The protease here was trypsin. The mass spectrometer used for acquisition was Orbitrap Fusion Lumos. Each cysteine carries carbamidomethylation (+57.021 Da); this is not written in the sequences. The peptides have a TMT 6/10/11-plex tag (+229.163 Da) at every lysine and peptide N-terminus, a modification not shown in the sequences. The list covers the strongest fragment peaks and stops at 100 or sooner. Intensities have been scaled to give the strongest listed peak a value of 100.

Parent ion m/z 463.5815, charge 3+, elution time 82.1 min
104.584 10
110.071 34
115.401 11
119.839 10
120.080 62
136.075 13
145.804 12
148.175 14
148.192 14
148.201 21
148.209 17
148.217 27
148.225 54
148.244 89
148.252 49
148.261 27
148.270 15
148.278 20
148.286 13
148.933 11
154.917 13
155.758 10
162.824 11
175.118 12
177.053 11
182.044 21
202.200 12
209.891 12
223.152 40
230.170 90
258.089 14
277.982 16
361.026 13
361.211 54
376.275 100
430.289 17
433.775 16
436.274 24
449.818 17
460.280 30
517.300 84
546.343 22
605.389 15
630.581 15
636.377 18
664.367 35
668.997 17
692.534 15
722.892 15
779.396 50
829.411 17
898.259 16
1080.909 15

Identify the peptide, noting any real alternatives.
MVGFDM(ox)SK (99%)

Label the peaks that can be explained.
F immonium 120.08
y2-H2O^2 223.15
whole tag 230.17
b1 361.21
y1 376.28
b2 460.28
b3 517.30
y3-CH4SO 546.34
a4 636.38
b4 664.37
b5 779.40

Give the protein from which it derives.
Sterol carrier protein 2 (SCP2, A0ABI7ZBT2), residues 293 to 300.

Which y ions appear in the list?
y1.

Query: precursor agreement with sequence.
We calculate m/z 463.5821, so the error is -1.3 ppm.

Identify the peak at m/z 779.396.
At m/z 779.396 the ion is b5, which denotes the first 5 residues (MVGFD), charge 1+.